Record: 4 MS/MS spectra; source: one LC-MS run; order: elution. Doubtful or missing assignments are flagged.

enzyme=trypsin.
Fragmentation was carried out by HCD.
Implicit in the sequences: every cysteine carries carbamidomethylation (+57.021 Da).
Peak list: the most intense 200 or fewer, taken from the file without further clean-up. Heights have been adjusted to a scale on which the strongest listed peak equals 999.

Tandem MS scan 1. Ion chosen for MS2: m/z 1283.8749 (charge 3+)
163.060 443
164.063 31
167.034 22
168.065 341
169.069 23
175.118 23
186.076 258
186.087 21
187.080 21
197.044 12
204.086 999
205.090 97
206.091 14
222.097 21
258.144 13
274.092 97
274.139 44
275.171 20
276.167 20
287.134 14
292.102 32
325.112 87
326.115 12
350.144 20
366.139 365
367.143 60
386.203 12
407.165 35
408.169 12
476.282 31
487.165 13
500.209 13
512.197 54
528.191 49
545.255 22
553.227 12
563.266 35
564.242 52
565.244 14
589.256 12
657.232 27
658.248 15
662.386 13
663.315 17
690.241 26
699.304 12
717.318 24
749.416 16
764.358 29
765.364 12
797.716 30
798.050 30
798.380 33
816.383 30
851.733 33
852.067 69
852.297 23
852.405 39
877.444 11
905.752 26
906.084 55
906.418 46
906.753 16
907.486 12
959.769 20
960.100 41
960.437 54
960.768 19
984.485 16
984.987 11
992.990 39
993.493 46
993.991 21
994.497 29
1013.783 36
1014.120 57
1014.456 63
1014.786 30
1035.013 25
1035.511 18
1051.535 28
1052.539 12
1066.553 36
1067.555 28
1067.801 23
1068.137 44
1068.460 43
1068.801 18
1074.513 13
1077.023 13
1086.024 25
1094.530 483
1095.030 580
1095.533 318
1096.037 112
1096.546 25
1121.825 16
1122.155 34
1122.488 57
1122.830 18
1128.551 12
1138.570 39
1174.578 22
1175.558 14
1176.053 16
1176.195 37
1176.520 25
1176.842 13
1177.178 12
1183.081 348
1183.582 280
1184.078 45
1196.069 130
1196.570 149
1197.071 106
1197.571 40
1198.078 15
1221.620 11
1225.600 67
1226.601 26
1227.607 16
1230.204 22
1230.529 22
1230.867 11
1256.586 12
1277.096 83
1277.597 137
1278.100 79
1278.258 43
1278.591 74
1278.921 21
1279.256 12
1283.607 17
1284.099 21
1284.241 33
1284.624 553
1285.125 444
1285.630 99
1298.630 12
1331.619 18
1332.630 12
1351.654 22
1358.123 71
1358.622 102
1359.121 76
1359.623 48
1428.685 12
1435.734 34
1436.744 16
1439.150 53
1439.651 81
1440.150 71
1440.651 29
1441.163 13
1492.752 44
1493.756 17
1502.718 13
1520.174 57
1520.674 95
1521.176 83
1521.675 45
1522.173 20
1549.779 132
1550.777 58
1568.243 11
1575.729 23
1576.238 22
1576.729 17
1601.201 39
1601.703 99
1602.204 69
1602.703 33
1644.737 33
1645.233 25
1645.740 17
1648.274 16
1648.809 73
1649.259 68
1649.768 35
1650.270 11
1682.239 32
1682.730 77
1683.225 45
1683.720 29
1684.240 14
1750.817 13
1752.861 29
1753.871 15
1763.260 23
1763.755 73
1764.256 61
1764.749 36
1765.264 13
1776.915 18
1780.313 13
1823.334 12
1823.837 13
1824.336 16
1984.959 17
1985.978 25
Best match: GQTAESLAVHNITVCEQK carrying about 1865 Da of N-glycan of unsettled composition (prob. 0.90)
Peak annotations:
168.065  HexNAc-2H2O oxonium
169.069  HexNAc-2H2O oxonium isotope
186.076  HexNAc-H2O oxonium
186.087  b_2
187.080  HexNAc-H2O oxonium isotope
204.086  HexNAc oxonium
205.090  HexNAc oxonium isotope
206.091  HexNAc oxonium 2nd isotope
258.144  y_2-17
275.171  y_2
287.134  b_3
366.139  HexHexNAc oxonium
367.143  HexHexNAc oxonium isotope
386.203  y_3-18
528.191  Hex2HexNAc oxonium
564.242  y_4
565.244  y_4 isotope
663.315  y_5
764.358  y_6
765.364  y_6 isotope
797.716  Y2^3
798.050  Y2^3 isotope
798.380  Y2^3 2nd isotope
851.733  Y3^3
852.067  Y3^3 isotope
852.405  Y3^3 2nd isotope
905.752  Y4^3
906.084  Y4^3 isotope
906.418  Y4^3 2nd isotope
906.753  Y4^3 3rd isotope
959.769  Y5^3
960.100  Y5^3 isotope
960.437  Y5^3 2nd isotope
960.768  Y5^3 3rd isotope
992.990  Y0^2
993.493  Y0^2 isotope
993.991  Y0^2 2nd isotope
994.497  Y0^2 3rd isotope
1094.530  Y1^2
1095.030  Y1^2 isotope
1095.533  Y1^2 2nd isotope
1096.037  Y1^2 3rd isotope
1128.551  y_9
1196.069  Y2^2
1196.570  Y2^2 isotope
1197.071  Y2^2 2nd isotope
1197.571  Y2^2 3rd isotope
1277.096  Y3^2
1277.597  Y3^2 isotope
1278.100  Y3^2 2nd isotope
1278.591  Y3^2 3rd isotope
1358.123  Y4^2
1358.622  Y4^2 isotope
1359.121  Y4^2 2nd isotope
1359.623  Y4^2 3rd isotope
1439.150  Y5^2
1439.651  Y5^2 isotope
1440.150  Y5^2 2nd isotope
1440.651  Y5^2 3rd isotope
1984.959  Y0
1985.978  Y0 isotope

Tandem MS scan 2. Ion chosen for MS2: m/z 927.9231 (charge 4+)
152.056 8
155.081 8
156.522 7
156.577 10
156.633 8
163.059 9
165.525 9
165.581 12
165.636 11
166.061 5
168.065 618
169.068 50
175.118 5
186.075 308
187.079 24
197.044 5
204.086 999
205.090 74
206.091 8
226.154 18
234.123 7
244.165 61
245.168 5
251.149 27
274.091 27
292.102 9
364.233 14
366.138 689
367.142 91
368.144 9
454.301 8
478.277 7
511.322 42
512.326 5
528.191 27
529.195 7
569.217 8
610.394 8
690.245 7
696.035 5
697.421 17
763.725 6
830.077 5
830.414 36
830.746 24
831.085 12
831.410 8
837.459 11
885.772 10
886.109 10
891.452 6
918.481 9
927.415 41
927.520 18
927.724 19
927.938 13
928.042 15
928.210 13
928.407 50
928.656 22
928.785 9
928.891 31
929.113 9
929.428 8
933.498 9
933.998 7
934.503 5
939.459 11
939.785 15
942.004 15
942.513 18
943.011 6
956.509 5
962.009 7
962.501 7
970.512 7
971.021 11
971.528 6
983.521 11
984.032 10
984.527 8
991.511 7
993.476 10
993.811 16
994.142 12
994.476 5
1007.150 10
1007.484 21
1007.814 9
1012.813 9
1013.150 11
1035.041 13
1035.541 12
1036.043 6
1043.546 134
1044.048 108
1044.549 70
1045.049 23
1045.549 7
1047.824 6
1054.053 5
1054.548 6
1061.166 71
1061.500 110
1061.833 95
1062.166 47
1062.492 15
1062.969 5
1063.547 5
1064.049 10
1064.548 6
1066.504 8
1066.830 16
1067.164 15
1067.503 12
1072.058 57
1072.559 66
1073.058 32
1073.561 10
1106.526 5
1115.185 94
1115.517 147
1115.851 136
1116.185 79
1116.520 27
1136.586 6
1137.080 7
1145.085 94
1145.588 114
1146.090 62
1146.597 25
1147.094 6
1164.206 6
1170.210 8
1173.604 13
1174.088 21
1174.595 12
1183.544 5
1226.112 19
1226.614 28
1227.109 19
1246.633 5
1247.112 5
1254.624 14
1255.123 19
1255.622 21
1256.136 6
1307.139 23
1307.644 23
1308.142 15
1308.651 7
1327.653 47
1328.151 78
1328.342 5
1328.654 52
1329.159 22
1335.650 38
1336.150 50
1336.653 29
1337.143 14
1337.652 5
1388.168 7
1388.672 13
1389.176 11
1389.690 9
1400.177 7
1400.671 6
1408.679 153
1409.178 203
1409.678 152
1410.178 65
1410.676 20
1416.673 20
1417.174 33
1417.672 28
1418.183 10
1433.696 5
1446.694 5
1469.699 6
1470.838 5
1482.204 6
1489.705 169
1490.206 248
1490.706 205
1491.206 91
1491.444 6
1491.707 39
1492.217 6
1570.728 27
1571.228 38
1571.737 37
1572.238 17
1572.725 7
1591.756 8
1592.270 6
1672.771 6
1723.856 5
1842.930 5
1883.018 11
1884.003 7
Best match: LHINHNN[Glycan:HexNAc5Hex5]LTESVGPLPK (prob. 0.90)
Modified residues: an N-glycan of composition HexNAc5Hex5 on N7 | Precursor mass error: -1.0 ppm
Peak annotations:
155.081  internal-GP
168.065  HexNAc-2H2O oxonium
169.068  HexNAc-2H2O oxonium isotope
186.075  HexNAc-H2O oxonium
187.079  HexNAc-H2O oxonium isotope
204.086  HexNAc oxonium
205.090  HexNAc oxonium isotope
206.091  HexNAc oxonium 2nd isotope
226.154  y_2-18
244.165  y_2
245.168  y_2 isotope
251.149  b_2
364.233  b_3
366.138  HexHexNAc oxonium
367.142  HexHexNAc oxonium isotope
368.144  HexHexNAc oxonium 2nd isotope
511.322  y_5
512.326  y_5 isotope
528.191  Hex2HexNAc oxonium
529.195  Hex2HexNAc oxonium isotope
697.421  y_7
942.004  Y0^2
942.513  Y0^2 isotope
943.011  Y0^2 2nd isotope
1043.546  Y1^2
1044.048  Y1^2 isotope
1044.549  Y1^2 2nd isotope
1045.049  Y1^2 3rd isotope
1145.085  Y2^2
1145.588  Y2^2 isotope
1146.090  Y2^2 2nd isotope
1146.597  Y2^2 3rd isotope
1226.112  Y3^2
1226.614  Y3^2 isotope
1227.109  Y3^2 2nd isotope
1307.139  Y4^2
1307.644  Y4^2 isotope
1308.142  Y4^2 2nd isotope
1308.651  Y4^2 3rd isotope
1883.018  Y0

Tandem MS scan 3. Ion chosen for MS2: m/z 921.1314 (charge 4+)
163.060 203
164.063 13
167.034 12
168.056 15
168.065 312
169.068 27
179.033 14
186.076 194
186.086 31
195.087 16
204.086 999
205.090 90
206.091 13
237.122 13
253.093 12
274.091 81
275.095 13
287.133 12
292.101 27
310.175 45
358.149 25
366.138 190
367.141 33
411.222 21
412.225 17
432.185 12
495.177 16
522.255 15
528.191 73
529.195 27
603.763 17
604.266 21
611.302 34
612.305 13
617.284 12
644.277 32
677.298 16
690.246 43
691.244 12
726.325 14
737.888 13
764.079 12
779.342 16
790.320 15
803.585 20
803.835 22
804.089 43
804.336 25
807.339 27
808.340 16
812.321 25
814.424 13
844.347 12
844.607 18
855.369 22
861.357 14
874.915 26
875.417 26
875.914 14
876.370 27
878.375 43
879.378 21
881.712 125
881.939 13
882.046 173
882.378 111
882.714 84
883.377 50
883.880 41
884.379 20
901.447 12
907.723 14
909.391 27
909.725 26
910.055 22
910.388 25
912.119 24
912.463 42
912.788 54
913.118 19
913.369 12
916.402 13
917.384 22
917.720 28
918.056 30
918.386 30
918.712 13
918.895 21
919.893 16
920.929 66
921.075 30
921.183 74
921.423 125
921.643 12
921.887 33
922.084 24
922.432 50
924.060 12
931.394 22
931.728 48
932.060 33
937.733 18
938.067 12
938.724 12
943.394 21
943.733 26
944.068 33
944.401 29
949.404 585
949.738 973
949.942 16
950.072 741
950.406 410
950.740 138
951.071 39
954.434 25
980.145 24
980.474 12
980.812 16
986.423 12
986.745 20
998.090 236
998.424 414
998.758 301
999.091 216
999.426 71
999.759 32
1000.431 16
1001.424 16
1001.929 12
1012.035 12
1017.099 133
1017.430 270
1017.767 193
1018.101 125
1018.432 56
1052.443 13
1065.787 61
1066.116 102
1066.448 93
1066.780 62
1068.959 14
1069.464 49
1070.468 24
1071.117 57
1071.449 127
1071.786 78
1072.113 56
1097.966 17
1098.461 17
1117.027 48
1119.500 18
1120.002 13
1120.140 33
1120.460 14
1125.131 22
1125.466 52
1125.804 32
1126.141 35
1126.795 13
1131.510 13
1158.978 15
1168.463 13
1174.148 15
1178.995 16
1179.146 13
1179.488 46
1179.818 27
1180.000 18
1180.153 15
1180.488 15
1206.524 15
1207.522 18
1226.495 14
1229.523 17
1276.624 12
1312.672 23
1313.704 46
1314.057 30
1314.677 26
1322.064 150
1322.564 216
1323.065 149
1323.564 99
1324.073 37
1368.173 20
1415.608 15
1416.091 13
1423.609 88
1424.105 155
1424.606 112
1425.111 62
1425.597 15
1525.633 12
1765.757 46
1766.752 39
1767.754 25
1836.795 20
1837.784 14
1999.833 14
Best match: NATYGHYAPGEEFHDVEDAETYK, glycosylated (about 1038 Da of glycan, composition uncertain) (prob. 0.90)
Peak annotations:
168.065  HexNAc-2H2O oxonium
169.068  HexNAc-2H2O oxonium isotope
186.076  HexNAc-H2O oxonium
186.086  b_2
195.087  internal-GH
204.086  HexNAc oxonium
205.090  HexNAc oxonium isotope
206.091  HexNAc oxonium 2nd isotope
253.093  internal-HD
287.133  b_3
310.175  y_2
358.149  internal-YGH
366.138  HexHexNAc oxonium
367.141  HexHexNAc oxonium isotope
411.222  y_3
522.255  y_4-18
528.191  Hex2HexNAc oxonium
529.195  Hex2HexNAc oxonium isotope
603.763  y_10^2
604.266  y_10^2 isotope
611.302  y_5
612.305  y_5 isotope
644.277  b_6
677.298  y_11^2
726.325  y_6
779.342  a_7
790.320  b_7-17
803.585  Y3^4
803.835  Y3^4 isotope
804.089  Y3^4 2nd isotope
804.336  Y3^4 3rd isotope
807.339  b_7
808.340  b_7 isotope
855.369  y_7
861.357  b_8-17
878.375  b_8
879.378  b_8 isotope
881.712  Y0^3
882.046  Y0^3 isotope
882.378  Y0^3 2nd isotope
882.714  Y0^3 3rd isotope
949.404  Y1^3
949.738  Y1^3 isotope
950.072  Y1^3 2nd isotope
950.406  Y1^3 3rd isotope
954.434  y_8
998.090  Y1+Fuc^3
998.424  Y1+Fuc^3 isotope
998.758  Y1+Fuc^3 2nd isotope
999.091  Y1+Fuc^3 3rd isotope
1017.099  Y2^3
1017.430  Y2^3 isotope
1017.767  Y2^3 2nd isotope
1018.101  Y2^3 3rd isotope
1052.443  b_19^2
1065.787  Y2+Fuc^3
1066.116  Y2+Fuc^3 isotope
1066.448  Y2+Fuc^3 2nd isotope
1066.780  Y2+Fuc^3 3rd isotope
1068.959  y_18^2
1069.464  y_9
1070.468  y_9 isotope
1071.117  Y3^3
1071.449  Y3^3 isotope
1071.786  Y3^3 2nd isotope
1072.113  Y3^3 3rd isotope
1125.131  Y4^3
1125.466  Y4^3 isotope
1125.804  Y4^3 2nd isotope
1126.141  Y4^3 3rd isotope
1158.978  b_21-17^2
1178.995  y_20^2
1179.146  Y5^3
1179.488  Y5^3 isotope
1179.818  Y5^3 2nd isotope
1180.153  Y5^3 3rd isotope
1206.524  y_10
1207.522  y_10 isotope
1229.523  y_21^2
1322.064  Y0^2
1322.564  Y0^2 isotope
1323.065  Y0^2 2nd isotope
1323.564  Y0^2 3rd isotope
1423.609  Y1^2
1424.105  Y1^2 isotope
1424.606  Y1^2 2nd isotope
1425.111  Y1^2 3rd isotope
1765.757  y_15
1766.752  y_15 isotope
1767.754  y_15 2nd isotope
1836.795  y_16
1837.784  y_16 isotope
1999.833  y_17

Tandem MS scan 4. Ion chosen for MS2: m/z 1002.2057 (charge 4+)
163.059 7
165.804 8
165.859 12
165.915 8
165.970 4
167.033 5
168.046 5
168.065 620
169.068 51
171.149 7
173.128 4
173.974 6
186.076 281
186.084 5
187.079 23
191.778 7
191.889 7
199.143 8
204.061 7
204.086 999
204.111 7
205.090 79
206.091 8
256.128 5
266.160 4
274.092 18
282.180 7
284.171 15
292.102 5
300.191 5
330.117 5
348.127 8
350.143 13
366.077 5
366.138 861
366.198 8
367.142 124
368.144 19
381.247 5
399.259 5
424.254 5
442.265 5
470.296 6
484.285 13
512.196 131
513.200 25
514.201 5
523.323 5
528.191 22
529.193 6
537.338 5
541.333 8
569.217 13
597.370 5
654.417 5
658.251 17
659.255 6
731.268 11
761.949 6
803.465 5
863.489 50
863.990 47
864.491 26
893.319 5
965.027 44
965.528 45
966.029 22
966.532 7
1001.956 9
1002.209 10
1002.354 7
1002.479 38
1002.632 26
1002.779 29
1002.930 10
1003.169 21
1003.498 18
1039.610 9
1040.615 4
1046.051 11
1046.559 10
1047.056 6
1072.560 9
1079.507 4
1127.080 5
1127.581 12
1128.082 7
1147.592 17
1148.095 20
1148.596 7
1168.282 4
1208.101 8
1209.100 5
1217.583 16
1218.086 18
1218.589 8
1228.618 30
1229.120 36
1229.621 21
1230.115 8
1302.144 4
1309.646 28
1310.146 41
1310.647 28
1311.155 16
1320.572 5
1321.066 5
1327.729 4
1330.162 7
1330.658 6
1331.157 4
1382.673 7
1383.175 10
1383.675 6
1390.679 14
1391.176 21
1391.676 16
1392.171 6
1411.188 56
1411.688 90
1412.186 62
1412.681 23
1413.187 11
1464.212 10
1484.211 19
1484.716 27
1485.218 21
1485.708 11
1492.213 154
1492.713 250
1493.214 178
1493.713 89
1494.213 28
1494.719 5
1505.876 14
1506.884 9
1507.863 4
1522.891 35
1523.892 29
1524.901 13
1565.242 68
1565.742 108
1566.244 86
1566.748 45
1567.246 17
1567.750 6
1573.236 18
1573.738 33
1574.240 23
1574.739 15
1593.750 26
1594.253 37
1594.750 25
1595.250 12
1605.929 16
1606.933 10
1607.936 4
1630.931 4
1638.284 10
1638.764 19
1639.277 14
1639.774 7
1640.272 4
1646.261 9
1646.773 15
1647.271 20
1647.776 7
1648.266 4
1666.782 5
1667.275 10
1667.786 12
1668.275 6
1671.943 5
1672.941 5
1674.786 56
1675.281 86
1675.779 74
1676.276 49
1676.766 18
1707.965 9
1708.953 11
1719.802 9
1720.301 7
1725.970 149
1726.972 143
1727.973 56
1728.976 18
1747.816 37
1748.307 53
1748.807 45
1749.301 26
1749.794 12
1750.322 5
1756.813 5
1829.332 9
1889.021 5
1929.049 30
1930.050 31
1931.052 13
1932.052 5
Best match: unidentified